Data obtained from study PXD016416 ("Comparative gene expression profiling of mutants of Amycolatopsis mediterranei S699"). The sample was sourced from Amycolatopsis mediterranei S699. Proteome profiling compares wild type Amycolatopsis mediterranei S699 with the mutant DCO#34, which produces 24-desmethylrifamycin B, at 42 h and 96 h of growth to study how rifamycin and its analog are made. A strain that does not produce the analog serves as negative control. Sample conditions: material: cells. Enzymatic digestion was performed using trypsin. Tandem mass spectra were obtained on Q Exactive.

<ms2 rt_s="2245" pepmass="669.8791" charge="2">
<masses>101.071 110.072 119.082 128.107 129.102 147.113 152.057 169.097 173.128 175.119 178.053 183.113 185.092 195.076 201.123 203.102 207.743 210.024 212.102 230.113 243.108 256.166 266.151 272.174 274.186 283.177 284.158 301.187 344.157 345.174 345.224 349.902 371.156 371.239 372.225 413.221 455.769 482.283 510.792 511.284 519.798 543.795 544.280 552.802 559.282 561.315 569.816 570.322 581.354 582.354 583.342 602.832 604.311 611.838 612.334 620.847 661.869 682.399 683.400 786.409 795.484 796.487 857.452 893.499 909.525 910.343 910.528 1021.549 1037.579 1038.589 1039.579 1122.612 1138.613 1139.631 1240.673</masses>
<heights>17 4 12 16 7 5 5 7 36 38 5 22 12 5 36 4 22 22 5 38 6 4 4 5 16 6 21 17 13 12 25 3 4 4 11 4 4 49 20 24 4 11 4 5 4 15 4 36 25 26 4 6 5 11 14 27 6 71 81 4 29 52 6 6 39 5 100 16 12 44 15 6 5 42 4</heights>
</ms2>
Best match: VTTQNLTVHAVR - 0.99
PTMs: none; Precursor error: +1.6 ppm; Source protein: Large ribosomal subunit protein uL3 (rplC, A0A9R0NRA0); Position in protein: 175-186; Protein's organism: Amycolatopsis mediterranei; Precursor neutral mass: 1337.744 Da; Order not shown by the fragments: V1-T2
Matched peaks:
175.119  y1
274.186  y2
345.224  y3
482.283  y4
581.354  y5
682.399  y6
795.484  y7
909.525  y8
1037.579  y9
1138.613  y10
569.816  y10(2+)
201.123  b2
544.280  b5
561.315  y10-17(2+)
611.838  y11-17(2+)
183.113  b2-18
284.158  b3-18
173.128  a2
344.157  int(TQN)
101.071  immonium Q
110.072  immonium H